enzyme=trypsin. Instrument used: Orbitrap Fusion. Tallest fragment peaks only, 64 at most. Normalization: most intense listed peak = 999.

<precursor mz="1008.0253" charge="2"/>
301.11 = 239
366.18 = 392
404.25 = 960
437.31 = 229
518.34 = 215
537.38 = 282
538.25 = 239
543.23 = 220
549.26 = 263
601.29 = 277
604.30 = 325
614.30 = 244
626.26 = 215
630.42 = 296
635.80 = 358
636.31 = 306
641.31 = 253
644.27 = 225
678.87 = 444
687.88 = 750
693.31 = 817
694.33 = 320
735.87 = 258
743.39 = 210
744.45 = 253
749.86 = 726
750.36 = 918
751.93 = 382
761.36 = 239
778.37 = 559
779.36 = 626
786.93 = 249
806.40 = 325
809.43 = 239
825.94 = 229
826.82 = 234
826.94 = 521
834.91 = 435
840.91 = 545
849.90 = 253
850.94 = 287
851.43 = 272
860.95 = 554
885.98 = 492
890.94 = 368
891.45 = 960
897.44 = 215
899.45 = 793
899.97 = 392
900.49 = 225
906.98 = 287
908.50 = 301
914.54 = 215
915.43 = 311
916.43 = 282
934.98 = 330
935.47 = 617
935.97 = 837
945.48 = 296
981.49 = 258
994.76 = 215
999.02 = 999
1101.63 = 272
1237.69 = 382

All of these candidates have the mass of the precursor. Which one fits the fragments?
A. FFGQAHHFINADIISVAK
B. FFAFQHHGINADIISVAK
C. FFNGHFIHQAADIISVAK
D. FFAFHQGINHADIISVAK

Answer B: FFAFQHHGINADIISVAK. Looking at matched b and y ions, we get 9 for A, 15 for B, 9 for C and 12 for D.

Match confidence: high, 99%
Assigned peaks: 404.25 y4, 630.42 y6, 1237.69 y12, 687.88 y13^2, 860.95 y16^2, 366.18 b3, 641.31 b5, 778.37 b6, 915.43 b7, 635.80 b11^2, 693.31 b12^2, 749.86 b13^2, 806.40 b14^2, 899.45 b16^2, 934.98 b17^2, 678.87 y13-H2O^2, 743.39 y14-NH3^2, 840.91 b15-H2O^2, 890.94 b16-NH3^2, 999.02 parent-H2O^2, 301.11 internal-NAD